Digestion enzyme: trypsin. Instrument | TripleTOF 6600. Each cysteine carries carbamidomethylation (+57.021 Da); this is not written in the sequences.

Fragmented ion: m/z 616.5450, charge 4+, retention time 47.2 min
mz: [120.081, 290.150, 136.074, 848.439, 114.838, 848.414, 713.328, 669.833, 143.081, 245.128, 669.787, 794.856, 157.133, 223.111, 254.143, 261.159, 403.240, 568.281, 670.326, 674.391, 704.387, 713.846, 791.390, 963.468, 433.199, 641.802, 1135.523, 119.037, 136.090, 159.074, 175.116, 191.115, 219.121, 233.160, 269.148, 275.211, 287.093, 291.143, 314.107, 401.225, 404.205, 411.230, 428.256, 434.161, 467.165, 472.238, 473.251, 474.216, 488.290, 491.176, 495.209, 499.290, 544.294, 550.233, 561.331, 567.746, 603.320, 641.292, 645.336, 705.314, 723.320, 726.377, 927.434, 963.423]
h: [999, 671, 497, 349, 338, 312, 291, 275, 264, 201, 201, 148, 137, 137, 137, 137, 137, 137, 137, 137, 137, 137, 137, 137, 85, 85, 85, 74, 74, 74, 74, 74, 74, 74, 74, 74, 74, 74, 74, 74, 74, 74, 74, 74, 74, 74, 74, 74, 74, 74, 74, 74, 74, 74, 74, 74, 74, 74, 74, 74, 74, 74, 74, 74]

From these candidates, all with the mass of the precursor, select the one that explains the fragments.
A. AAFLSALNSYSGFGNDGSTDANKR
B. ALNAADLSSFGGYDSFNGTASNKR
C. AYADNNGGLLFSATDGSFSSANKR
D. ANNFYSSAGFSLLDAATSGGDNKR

Answer: A (AAFLSALNSYSGFGNDGSTDANKR).

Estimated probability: 0.99
Peaks accounted for:
m/z 120.081: imm. F
m/z 136.074: imm. Y
m/z 143.081: b2
m/z 159.074: SA internal
m/z 175.116: y1
m/z 233.160: FL-CO internal
m/z 261.159: FL internal
m/z 287.093: GND internal
m/z 290.150: b3
m/z 403.240: b4
m/z 434.161: FGND internal
m/z 472.238: b5-H2O
m/z 488.290: y4
m/z 567.746: y11++
m/z 603.320: y5
m/z 641.292: y12++
m/z 641.802: y12++ isotope
m/z 669.787: y13++
m/z 674.391: b7
m/z 704.387: y6
m/z 713.328: y14++
m/z 791.390: y7
m/z 794.856: y15++
m/z 848.414: y8
m/z 963.468: y9